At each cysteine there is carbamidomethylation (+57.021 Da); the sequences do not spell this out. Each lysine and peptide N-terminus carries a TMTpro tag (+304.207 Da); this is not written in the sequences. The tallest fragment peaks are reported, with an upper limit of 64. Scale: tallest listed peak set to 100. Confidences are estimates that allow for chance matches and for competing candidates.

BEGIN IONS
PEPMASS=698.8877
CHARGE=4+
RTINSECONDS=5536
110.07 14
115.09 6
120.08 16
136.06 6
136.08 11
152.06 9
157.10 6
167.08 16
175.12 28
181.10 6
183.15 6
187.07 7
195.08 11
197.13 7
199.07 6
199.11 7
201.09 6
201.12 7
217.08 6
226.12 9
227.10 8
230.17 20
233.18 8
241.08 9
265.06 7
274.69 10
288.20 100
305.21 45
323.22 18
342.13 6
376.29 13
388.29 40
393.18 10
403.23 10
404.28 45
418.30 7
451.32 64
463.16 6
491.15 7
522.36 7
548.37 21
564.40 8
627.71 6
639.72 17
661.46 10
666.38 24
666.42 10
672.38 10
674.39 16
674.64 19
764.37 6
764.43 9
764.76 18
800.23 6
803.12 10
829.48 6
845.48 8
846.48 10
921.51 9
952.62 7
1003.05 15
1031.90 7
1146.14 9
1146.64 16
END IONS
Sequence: VPQAEGPPKRVS[Phospho]LVGADDLR - very likely
Modified residues: phosphorylation on S12
Molecular formula: C107[13C]14H205N30[15N]4O38P
Monoisotopic mass: 2791.5243 Da
Matched intensity: 34%
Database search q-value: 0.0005
Protein match: Protein scribble homolog (SCRIB, Q14160)
Position in protein: 1367-1386
Residues the ladder does not order: P2-E5, G6-D17
Peak annotations: y1 = 175.12, y2 = 288.20, y3 = 403.23, b1 = 404.28, b5 = 829.48, y19-H3PO4++ = 1146.14, a1 = 376.29, parent-H3PO4++++ = 674.39, whole tag = 305.21, parent-H3PO4++++ isotope = 674.64, y19-H3PO4++ isotope = 1146.64

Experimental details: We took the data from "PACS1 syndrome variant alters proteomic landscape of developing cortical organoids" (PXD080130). This one is from Homo sapiens. The sample: material: cortical organoids. Protein cleavage by trypsin. MS/MS on Orbitrap Fusion Lumos, fragmentation by HCD.